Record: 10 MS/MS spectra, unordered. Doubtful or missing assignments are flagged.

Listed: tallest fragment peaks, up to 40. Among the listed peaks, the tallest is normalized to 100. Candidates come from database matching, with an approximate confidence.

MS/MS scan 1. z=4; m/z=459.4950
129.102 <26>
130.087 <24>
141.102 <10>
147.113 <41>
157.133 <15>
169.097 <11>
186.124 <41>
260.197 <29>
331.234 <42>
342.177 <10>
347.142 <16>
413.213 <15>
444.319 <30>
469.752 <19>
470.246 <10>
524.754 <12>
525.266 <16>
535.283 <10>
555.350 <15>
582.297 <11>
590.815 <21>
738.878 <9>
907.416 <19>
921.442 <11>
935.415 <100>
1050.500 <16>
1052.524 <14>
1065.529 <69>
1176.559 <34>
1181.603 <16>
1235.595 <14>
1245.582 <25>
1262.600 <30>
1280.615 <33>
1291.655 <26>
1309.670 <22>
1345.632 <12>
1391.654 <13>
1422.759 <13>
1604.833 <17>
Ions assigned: 147.113 (y1), 260.197 (y2), 331.234 (y3), 444.319 (y4), 1309.670 (y11), 1422.759 (y12), 342.177 (b3), 413.213 (b4), 935.415 (b8), 1176.559 (b10), 1391.654 (b12), 129.102 (y1-H2O), 130.087 (y1-NH3), 555.350 (y5-NH3), 1291.655 (y11-H2O), 1604.833 (y14-NH3), 1245.582 (b11-H2O), 186.124 (a2), 907.416 (a8)
Rank 1: NVQALEIELQSQLALK with a calcium ion in place of two protons (+37.947 Da) (unlocalised)
Match confidence: good
From protein: Keratin, type I cytoskeletal 10 (KRT10, P13645)

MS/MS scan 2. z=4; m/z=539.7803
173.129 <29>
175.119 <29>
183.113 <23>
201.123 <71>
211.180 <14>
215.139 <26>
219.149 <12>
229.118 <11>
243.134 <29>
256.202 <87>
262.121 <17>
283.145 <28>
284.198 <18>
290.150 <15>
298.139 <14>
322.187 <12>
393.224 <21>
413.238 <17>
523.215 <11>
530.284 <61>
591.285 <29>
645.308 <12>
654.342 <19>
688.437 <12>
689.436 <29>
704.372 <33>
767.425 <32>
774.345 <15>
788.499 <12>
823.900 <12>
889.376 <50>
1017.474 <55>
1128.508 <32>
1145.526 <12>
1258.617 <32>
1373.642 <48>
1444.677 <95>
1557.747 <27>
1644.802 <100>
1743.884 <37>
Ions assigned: 175.119 (y1), 322.187 (y2), 393.224 (y3), 530.284 (y4), 645.308 (y5), 774.345 (y6), 889.376 (y7), 1017.474 (y8), 1145.526 (y9), 1258.617 (y10), 1373.642 (y11), 1444.677 (y12), 1644.802 (y14), 284.198 (b2), 413.238 (b3), 1128.508 (y9-NH3), 256.202 (a2), 173.129 (internal SL-CO), 183.113 (internal SL-H2O), 201.123 (internal SL), 215.139 (internal LE-CO), 229.118 (internal EV), 243.134 (internal LE)
Rank 1: [Carbamidomethyl]-ILEVSLADLQKDEDHAFR
Match confidence: fair

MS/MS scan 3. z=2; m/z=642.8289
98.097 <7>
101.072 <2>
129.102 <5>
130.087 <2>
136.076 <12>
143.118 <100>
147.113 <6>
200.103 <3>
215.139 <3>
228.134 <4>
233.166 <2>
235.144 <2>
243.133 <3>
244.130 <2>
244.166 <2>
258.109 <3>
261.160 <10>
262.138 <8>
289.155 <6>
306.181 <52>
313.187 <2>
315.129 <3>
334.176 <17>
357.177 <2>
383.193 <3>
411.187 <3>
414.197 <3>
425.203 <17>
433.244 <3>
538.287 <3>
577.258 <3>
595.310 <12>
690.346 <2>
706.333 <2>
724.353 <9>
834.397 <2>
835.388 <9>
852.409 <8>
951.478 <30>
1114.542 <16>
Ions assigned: 147.113 (y1), 262.138 (y2), 425.203 (y3), 538.287 (y4), 595.310 (y5), 724.353 (y6), 852.409 (y7), 951.478 (y8), 1114.542 (y9), 334.176 (b2), 433.244 (b3), 690.346 (b5), 129.102 (y1-H2O), 130.087 (y1-NH3), 244.130 (y2-H2O), 289.155 (y5-H2O^2), 706.333 (y6-H2O), 834.397 (y7-H2O), 835.388 (y7-NH3), 143.118 (a1), 306.181 (a2), 228.134 (internal VQ), 258.109 (internal QE), 315.129 (internal QEG), 357.177 (internal VQE), 414.197 (internal VQEG), 101.072 (imm. Q), 136.076 (imm. Y)
Rank 1: [Carbamidomethyl]-IYVQEGIYDK
Match confidence: good
Elemental formula: C59H89N13O19
Matched intensity: 89%
From protein: Aldehyde dehydrogenase (BJF96_g7982, A0A2J8BVM0)

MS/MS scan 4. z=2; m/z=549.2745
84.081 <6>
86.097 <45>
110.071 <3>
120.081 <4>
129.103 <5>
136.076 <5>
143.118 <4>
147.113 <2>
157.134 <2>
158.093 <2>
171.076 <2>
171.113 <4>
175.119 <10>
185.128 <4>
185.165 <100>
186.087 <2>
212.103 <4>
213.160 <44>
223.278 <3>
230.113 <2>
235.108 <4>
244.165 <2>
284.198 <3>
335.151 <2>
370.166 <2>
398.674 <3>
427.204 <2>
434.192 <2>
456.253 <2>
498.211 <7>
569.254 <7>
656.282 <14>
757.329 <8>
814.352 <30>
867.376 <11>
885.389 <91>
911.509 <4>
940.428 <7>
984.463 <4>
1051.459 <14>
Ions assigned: 175.119 (y1), 335.151 (y2), 498.211 (y3), 569.254 (y4), 656.282 (y5), 757.329 (y6), 814.352 (y7), 885.389 (y8), 984.463 (y9), 213.160 (b2), 284.198 (b3), 158.093 (y1-NH3), 370.166 (y6-H2O^2), 398.674 (y7-H2O^2), 867.376 (y8-H2O), 434.192 (y8-H2O^2), 185.165 (a2), 143.118 (internal VA-CO), 171.113 (internal VA), 212.103 (internal AGT-H2O), 230.113 (internal AGT), 235.108 (internal AY), 86.097 (imm. L/I), 136.076 (imm. Y)
Rank 1: LVAGTSAYC[Carbamidomethyl]R
Match confidence: firm
Elemental formula: C46H76N14O15S
Matched intensity: 87%
From protein: Serine hydroxymethyltransferase (BJF96_g4155, A0A2J8F664)
Termini: one end was not made by the enzyme

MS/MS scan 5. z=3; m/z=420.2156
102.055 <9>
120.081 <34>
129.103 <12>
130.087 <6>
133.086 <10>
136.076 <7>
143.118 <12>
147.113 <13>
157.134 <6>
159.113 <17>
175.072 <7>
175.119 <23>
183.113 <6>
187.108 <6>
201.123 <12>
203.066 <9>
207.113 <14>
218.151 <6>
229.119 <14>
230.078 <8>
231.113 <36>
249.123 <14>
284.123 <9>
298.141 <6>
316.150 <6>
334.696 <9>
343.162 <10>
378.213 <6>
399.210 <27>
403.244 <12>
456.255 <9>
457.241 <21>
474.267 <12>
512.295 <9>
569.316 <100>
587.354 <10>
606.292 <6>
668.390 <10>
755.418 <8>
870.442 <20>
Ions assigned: 147.113 (y1), 218.151 (y2), 474.267 (y4), 587.354 (y5), 230.078 (b2), 343.162 (b3), 129.103 (y1-H2O), 130.087 (y1-NH3), 201.123 (y2-NH3), 456.255 (y4-H2O), 457.241 (y4-NH3), 102.055 (imm. E)
Rank 1: NDLEEALQQAK
Match confidence: firm
Elemental formula: C52H87N15O21
Matched intensity: 22%
From protein: Keratin, type II cytoskeletal 2 epidermal (KRT2, P35908)
Termini: one end was not made by the enzyme

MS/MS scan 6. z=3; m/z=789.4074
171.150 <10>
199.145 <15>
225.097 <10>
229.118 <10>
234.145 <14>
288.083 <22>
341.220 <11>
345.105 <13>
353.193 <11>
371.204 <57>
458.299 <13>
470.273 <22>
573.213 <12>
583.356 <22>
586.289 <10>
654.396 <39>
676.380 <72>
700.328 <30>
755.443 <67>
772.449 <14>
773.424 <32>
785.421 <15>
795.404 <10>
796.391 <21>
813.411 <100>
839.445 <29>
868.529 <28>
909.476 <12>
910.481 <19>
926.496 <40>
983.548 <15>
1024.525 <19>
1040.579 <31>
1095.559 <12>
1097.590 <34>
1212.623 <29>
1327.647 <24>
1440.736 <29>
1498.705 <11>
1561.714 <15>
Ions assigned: 234.145 (y2), 371.204 (y3), 470.273 (y4), 583.356 (y5), 654.396 (y6), 755.443 (y7), 868.529 (y8), 983.548 (y9), 1040.579 (y10), 1097.590 (y11), 1212.623 (y12), 1327.647 (y13), 1440.736 (y14), 288.083 (b2), 345.105 (b3), 586.289 (b5), 700.328 (b6), 813.411 (b7), 926.496 (b8), 1498.705 (b14), 353.193 (y3-H2O), 795.404 (b7-H2O), 796.391 (b7-NH3), 909.476 (b8-NH3), 785.421 (a7), 225.097 (internal HS), 229.118 (internal LD), 341.220 (internal LNL)
Rank 1: [Carbamidomethyl]-DDGKLNLILDDGGDLTALVHSK
Match confidence: tentative

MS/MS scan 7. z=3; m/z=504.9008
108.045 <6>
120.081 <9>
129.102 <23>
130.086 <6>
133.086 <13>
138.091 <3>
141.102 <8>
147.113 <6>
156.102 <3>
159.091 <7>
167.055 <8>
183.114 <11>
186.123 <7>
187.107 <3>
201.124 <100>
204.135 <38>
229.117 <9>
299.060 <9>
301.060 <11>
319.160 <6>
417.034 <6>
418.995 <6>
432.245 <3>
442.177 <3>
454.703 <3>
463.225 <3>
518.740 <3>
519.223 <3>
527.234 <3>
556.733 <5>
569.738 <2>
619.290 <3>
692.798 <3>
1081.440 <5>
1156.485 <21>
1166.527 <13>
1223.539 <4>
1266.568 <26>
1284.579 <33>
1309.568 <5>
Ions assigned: 147.113 (y1), 204.135 (y2), 319.160 (y3), 432.245 (y4), 1284.579 (y11), 229.117 (b2), 1081.440 (b9), 1309.568 (b11), 129.102 (y1-H2O), 130.086 (y1-NH3), 186.123 (y2-H2O), 187.107 (y2-NH3), 1266.568 (y11-H2O), 201.124 (a2), 159.091 (imm. W)
Rank 1: DLTEEVWAVLDGK with a calcium ion in place of two protons (+37.947 Da); the site is not settled
Match confidence: tentative

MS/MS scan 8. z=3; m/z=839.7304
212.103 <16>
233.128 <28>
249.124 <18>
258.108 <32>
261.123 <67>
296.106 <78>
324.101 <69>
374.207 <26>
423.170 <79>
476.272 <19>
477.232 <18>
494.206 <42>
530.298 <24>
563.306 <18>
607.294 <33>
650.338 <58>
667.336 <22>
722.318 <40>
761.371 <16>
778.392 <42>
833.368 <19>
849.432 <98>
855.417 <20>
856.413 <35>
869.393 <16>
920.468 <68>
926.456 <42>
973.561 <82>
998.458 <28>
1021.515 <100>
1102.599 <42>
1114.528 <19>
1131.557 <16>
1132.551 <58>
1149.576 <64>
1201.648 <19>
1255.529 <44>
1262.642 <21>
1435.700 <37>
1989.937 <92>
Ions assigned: 476.272 (y4), 563.306 (y5), 650.338 (y6), 778.392 (y7), 849.432 (y8), 920.468 (y9), 1021.515 (y10), 1149.576 (y11), 324.101 (b2), 423.170 (b3), 494.206 (b4), 607.294 (b5), 722.318 (b6), 869.393 (b7), 1255.529 (b10), 761.371 (y7-NH3), 1131.557 (y11-H2O), 1132.551 (y11-NH3), 296.106 (a2), 258.108 (internal EQ)
Rank 1: C[Carbamidomethyl]YVALDFEQEIQTAAQSSSLEK
Match confidence: firm
Elemental formula: C108H169N27O40S
Matched intensity: 59%
Termini: one end was not made by the enzyme

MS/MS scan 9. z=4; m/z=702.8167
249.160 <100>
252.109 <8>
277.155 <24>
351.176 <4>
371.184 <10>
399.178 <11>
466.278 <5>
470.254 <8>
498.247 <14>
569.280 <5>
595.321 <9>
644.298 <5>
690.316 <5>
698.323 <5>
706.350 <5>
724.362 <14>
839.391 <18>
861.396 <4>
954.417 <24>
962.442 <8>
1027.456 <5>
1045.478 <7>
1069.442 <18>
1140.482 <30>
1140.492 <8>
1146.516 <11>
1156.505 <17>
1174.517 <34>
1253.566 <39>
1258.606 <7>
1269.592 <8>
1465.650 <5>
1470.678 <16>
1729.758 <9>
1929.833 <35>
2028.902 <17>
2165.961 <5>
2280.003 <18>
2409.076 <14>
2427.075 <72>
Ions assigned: -
Rank 1: no peptide assigned

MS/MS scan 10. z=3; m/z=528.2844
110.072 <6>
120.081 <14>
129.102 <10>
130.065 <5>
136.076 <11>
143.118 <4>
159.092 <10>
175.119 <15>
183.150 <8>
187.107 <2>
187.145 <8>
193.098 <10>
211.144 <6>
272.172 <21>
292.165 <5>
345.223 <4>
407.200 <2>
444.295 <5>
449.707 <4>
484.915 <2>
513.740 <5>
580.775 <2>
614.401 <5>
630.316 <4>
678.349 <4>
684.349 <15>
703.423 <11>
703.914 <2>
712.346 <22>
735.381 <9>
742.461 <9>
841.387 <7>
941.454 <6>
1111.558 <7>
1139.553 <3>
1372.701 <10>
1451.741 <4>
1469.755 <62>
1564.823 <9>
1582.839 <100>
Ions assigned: 175.119 (y1), 345.223 (y3), 444.295 (y4), 614.401 (y6), 742.461 (y8), 580.775 (y12^2), 630.316 (y13^2), 1372.701 (y14), 1469.755 (y15), 735.381 (y15^2), 211.144 (b2), 841.387 (b8), 449.707 (b9^2), 513.740 (b11^2), 1139.553 (b12), 678.349 (y14-NH3^2), 1451.741 (y15-H2O), 183.150 (a2), 1111.558 (a12), 1582.839 (parent), 110.072 (imm. H)
Rank 1: LPLVGGHEGAGIVVAR plus a calcium ion in place of two protons (+37.947 Da), site not determined
Match confidence: good
From protein: alcohol dehydrogenase (BJF96_g4110, A0A2J8CIU0)

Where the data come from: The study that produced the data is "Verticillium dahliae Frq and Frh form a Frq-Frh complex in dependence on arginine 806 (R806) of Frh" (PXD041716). The biological material was derived from Verticillium dahliae JR2. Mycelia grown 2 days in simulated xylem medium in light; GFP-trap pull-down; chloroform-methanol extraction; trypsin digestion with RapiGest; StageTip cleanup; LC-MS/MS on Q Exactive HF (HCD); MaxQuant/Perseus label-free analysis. The enzyme used for digestion was trypsin. MS used: Q Exactive HF. These are deconvoluted peaks, so an ion of higher charge, the precursor included, can appear at its 1+ m/z.